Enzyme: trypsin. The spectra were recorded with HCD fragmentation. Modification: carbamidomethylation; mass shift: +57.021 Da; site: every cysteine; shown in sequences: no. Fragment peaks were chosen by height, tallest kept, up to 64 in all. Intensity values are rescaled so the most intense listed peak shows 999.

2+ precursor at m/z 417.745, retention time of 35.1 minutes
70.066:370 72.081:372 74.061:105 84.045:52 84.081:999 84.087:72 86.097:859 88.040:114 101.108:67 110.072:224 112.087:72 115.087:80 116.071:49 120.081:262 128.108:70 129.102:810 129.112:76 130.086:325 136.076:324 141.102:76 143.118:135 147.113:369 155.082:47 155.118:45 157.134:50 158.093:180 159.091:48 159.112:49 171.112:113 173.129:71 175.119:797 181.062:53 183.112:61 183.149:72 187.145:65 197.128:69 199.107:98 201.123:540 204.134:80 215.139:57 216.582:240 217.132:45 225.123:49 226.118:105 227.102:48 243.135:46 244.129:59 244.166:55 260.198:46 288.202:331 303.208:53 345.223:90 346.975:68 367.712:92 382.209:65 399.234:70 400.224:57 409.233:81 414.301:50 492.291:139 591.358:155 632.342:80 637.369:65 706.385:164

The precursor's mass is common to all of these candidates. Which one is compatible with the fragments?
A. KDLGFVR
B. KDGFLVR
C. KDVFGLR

The answer is KDVFGLR, option C.

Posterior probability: 99%
Matched peaks: 175.119 (y1); 288.202 (y2); 345.223 (y3); 492.291 (y4); 591.358 (y5); 706.385 (y6); 244.129 (b2); 158.093 (y1-NH3); 226.118 (b2-H2O); 227.102 (b2-NH3); 101.108 (a1); 409.233 (prec-NH3 2+); 72.081 (imm(V)); 84.081 (imm(K-NH3)); 86.097 (imm(L/I)); 88.040 (imm(D)); 112.087 (imm(R-NH3)); 120.081 (imm(F)); 129.112 (imm(R))